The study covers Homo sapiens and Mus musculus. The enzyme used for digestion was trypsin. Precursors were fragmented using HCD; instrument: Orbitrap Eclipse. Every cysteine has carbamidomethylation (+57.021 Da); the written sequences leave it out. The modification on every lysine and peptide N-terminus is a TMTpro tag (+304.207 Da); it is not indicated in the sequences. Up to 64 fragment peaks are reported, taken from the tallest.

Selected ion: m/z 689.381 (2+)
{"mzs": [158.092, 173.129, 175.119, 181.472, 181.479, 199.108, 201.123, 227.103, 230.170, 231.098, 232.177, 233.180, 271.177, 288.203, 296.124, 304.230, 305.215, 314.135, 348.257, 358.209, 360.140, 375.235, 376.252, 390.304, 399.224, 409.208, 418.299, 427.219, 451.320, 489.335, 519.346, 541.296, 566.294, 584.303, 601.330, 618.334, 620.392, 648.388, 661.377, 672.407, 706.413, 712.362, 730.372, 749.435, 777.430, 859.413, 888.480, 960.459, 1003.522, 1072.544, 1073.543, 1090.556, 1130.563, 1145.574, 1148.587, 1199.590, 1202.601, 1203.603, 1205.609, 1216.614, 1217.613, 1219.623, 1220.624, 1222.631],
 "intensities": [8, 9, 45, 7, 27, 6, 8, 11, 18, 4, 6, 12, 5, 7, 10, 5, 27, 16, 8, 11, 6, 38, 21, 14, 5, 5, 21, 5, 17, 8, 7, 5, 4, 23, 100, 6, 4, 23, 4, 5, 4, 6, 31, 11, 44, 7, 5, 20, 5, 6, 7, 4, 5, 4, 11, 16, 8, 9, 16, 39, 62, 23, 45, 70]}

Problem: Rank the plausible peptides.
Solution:
#1 LTQ[+0.9840]EPESIR - 0.99

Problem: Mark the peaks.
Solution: y5 601.330; y1 175.119; b4 777.430; y3 375.235; y6 730.372; whole tag 305.215; b3 648.388; y5-NH3 584.303; b1 418.299; y8 960.459; int(PES) 314.135; a1 390.304; int(EP) 227.103; a4 749.435; y3-NH3 358.209; int(PES-H2O) 296.124; int(SI-CO) 173.129; y1-NH3 158.092; int(SI) 201.123; y7 859.413; b2 519.346; b7-H2O iso1 1073.543; y2 288.203; y6-H2O 712.362; int(TQ[+0.9840]E) 360.140; b7-H2O 1072.544; int(EP-CO) 199.108; b6 1003.522; int(PESI) 427.219; y2-NH3 271.177; b7 1090.556; int(TQ[+0.9840]) 231.098; a3 620.392

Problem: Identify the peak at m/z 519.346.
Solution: mz=519.346; ion=b2; description=the first 2 residues (LT), charge 1+

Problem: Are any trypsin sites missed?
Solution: None.

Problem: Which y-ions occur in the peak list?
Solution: y1, y2, y3, y5, y6, y7 and y8.

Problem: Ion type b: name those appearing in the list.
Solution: b1, b2, b3, b4, b6 and b7.